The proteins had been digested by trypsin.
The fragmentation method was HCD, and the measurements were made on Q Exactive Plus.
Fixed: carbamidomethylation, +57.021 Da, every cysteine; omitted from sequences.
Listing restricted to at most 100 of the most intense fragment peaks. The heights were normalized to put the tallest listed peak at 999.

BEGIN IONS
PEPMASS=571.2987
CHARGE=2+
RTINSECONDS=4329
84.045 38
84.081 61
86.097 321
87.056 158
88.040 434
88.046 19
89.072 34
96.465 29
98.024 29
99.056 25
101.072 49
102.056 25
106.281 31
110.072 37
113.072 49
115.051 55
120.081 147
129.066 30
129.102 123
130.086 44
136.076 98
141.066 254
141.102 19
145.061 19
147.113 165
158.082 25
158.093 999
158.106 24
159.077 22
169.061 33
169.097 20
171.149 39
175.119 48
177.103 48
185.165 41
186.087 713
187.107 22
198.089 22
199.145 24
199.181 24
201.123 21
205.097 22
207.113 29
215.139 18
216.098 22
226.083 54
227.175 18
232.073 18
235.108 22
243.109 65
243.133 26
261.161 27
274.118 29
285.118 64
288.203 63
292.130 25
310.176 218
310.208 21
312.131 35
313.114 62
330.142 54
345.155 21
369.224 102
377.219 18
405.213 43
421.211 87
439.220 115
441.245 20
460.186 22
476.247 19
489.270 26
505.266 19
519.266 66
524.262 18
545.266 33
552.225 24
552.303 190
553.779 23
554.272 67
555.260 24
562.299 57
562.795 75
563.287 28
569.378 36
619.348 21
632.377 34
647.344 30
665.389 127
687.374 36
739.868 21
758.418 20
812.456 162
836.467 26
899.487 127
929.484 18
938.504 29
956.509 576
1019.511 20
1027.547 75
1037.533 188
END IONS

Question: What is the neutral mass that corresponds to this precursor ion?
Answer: Take the m/z, subtract 1.00728, multiply what remains by 2, and you get 1140.583 Da.

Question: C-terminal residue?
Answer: Lysine [K].

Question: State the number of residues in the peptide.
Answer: 10 residues in total.

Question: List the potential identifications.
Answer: NAGSFIIEYK
Certainty: 99%

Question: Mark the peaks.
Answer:
m/z 84.045: imm(E-H2O)
m/z 84.081: imm(K-NH3)
m/z 86.097: imm(L/I)
m/z 87.056: a1
m/z 101.072: int. AG-CO
m/z 102.056: imm(E)
m/z 120.081: imm(F)
m/z 129.066: int. AG
m/z 129.102: y1-H2O
m/z 130.086: y1-NH3
m/z 136.076: imm(Y)
m/z 145.061: int. GS
m/z 147.113: y1
m/z 158.093: a2
m/z 169.061: b2-NH3
m/z 186.087: b2
m/z 198.089: int. AGS-H2O
m/z 199.181: int. II-CO
m/z 207.113: int. SF-CO
m/z 215.139: int. IE-CO
m/z 216.098: int. AGS
m/z 226.083: b3-NH3
m/z 227.175: int. II
m/z 235.108: int. SF
m/z 243.109: b3
m/z 243.133: int. IE
m/z 261.161: int. FI
m/z 274.118: int. GSF-H2O
m/z 292.130: int. GSF
m/z 310.176: y2
m/z 312.131: b4-H2O
m/z 313.114: b4-NH3
m/z 330.142: b4
m/z 405.213: int. GSFI
m/z 421.211: y3-H2O
m/z 439.220: y3
m/z 441.245: y7-H2O^2+
m/z 460.186: b5-NH3
m/z 505.266: y9-H2O^2+
m/z 552.303: y4
m/z 562.299: prec-H2O^2+
m/z 665.389: y5
m/z 812.456: y6
m/z 899.487: y7
m/z 938.504: y8-H2O
m/z 956.509: y8
m/z 1027.547: y9

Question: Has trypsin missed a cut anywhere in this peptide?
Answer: Zero.

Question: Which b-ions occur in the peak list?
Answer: b2, b3 and b4.

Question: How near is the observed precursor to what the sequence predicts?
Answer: Error in ppm: +1.2 (calculated m/z 571.2980).